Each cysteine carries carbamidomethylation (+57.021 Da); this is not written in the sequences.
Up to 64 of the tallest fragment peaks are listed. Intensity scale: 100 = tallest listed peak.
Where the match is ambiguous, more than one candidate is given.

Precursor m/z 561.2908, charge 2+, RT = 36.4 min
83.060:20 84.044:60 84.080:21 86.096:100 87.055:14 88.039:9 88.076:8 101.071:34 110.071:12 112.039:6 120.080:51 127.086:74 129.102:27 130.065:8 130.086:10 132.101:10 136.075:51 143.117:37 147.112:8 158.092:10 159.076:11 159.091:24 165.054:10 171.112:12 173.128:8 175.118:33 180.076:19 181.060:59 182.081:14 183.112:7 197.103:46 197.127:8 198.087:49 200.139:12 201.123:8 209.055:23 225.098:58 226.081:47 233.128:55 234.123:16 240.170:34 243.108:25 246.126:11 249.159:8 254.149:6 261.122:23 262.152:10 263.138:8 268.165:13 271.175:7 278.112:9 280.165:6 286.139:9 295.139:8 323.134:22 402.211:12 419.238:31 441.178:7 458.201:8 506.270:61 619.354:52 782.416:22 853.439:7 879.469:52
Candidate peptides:
1. QNPYLSPFR, confident, 99%
Formula: C52H76N14O14; Monoisotopic mass: 1120.5665 Da; Bonds covered: 6 of 8; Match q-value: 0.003; Observed mass: 1120.567 Da; Order taken from the database: Q1-N2, P7-F8
Peak labels: 86.096 is L/I immonium; 506.270 is y4; 84.044 is Q-NH3 immonium; 225.098 is b2-H2O; 233.128 is internal PY-CO; 619.354 is y5; 879.469 is y7; 120.080 is F immonium; 136.075 is Y immonium; 226.081 is b2-NH3; 101.071 is a1; 175.118 is y1; 419.238 is y3; 243.108 is b2; 261.122 is internal PY; 323.134 is b3-NH3; 782.416 is y6; 87.055 is N immonium; 402.211 is y3-NH3; 158.092 is y1-NH3; 173.128 is internal LS-CO; 201.123 is internal LS; 183.112 is internal LS-H2O

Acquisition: The sample: genotype: wild type. The protein sample was treated with trypsin for digestion. Acquired with HCD fragmentation.